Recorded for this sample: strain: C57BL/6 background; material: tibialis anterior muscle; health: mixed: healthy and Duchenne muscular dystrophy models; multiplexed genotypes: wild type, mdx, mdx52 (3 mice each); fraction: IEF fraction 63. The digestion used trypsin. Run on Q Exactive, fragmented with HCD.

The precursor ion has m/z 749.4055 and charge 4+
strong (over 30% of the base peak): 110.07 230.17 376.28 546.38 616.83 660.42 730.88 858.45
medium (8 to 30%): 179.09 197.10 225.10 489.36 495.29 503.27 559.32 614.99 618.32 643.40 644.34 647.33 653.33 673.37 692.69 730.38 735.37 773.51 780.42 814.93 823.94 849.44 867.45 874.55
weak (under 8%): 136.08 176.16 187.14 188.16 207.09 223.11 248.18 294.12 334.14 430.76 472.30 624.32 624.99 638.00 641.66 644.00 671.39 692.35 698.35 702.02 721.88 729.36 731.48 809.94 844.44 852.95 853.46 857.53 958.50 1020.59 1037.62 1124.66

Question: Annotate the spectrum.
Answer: 110.07 H immonium | 136.08 Y immonium | 197.10 internal SH-CO | 207.09 internal SH-H2O | 225.10 internal SH | 230.17 tag ion | 376.28 y1 | 430.76 b4(2+) | 489.36 y2 | 495.29 b5(2+) | 503.27 b3 | 546.38 y3 | 559.32 b6(2+) | 616.83 b7(2+) | 624.32 b13(3+) | 643.40 y4-NH3 | 653.33 b14(3+) | 660.42 y4 | 673.37 b8(2+) | 721.88 b9-H2O(2+) | 730.88 b9(2+) | 773.51 y5 | 780.42 b10(2+) | 814.93 b11-H2O(2+) | 823.94 b11(2+) | 857.53 y6-NH3 | 858.45 b12-H2O(2+) | 867.45 b12(2+) | 874.55 y6 | 1020.59 y7-NH3 | 1037.62 y7 | 1124.66 y8

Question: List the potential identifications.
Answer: (+229.16)-GTDK(+229.16)EQDIDVSSHSYTINGLK(+229.16) 99%

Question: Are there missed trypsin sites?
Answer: The sequence shows 1: after K4.

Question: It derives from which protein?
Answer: Neogenin (Neo1, P97798), residues 611 to 631.

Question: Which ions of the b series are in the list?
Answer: b3, b4, b5, b6, b7, b8, b9, b10, b11, b12, b13 and b14.

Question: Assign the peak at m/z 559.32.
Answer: At m/z 559.32: b6(2+), corresponding to the first 6 residues (GTDKEQ), charge 2+.